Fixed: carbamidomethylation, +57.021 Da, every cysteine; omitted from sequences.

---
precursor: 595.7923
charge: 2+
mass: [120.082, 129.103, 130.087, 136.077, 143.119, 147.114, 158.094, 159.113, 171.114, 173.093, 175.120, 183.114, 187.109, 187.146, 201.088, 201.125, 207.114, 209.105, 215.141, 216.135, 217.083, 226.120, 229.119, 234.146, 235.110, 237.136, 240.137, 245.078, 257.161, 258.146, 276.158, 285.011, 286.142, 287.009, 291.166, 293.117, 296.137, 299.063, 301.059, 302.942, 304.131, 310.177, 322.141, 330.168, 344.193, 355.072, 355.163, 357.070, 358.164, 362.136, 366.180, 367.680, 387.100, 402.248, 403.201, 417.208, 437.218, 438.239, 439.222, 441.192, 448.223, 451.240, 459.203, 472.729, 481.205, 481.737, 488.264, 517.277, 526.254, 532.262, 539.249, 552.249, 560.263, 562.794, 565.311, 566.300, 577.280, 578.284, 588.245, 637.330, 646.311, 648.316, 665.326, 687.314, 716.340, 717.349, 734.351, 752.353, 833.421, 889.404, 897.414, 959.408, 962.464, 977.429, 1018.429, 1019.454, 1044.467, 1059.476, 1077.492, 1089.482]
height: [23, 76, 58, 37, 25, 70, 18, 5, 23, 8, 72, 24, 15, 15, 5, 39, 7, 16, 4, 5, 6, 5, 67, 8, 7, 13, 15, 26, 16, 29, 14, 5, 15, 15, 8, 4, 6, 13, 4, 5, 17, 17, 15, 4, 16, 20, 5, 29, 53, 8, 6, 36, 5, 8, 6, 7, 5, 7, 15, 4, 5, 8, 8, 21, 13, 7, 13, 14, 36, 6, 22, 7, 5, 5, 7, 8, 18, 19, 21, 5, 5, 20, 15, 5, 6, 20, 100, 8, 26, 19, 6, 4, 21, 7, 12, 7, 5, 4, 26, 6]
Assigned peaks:
ion	m/z
y(1)	147.11
y(2)	276.16
y(3)	439.22
y(4)	526.25
y(6)	734.35
y(6) 2+	367.68
y(7)	833.42
y(8)	962.46
y(8) 2+	481.74
y(9)	1077.49
y(9) 2+	539.25
b(2)	229.12
b(3)	358.16
b(6)	665.33
b(9)	1044.47
y(1)-H2O	129.10
y(1)-NH3	130.09
y(2)-H2O	258.15
y(6)-H2O	716.34
y(8)-H2O 2+	472.73
y(9)-H2O	1059.48
b(8)-H2O	897.41
a(2)	201.13
a(3)	330.17
a(6)	637.33
HA internal	209.11
DE-CO internal	217.08
VH internal	237.14
DE internal	245.08
YE internal	293.12
HAS internal	296.14
ASY-H2O internal	304.13
ASY internal	322.14
EVH internal	366.18
EVHA internal	437.22
HASY internal	459.20
DEVH internal	481.21
imm. Y	136.08
Leading candidate: LDEVHASYEK
Confidence: secure
Other contenders: none in contention
PTMs: none | Elemental formula: C52H79N13O19 | Precursor error: +7.2 ppm | Intensity explained: 56% | Backbone bonds with an ion: 8 of 9 | Stretches of unproven order: H5-A6

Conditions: The specimen is from Arabidopsis thaliana. Soluble protein extracts from 6-day-old seedlings grown on plates with or without the plastid translation inhibitor lincomycin were analysed by DDA proteomics to find chloroplast transit peptide fragments. Wild type and gun1 mutants were compared; the runs here are wild type (Col-0) only. Soluble proteins from ground 6 DAS seedlings in HEPES buffer, short SDS-PAGE, in-gel trypsin digestion; nanoLC on a 40 cm C18 column, 60 min gradient, Q Exactive HF DDA (top 30). Sample details: strain: Col-0; genotype: wild type; material: seedlings (cotyledons); treatment: lincomycin; time: 6 days after sowing; extract: soluble protein fraction. Peptides were produced with trypsin as the protease.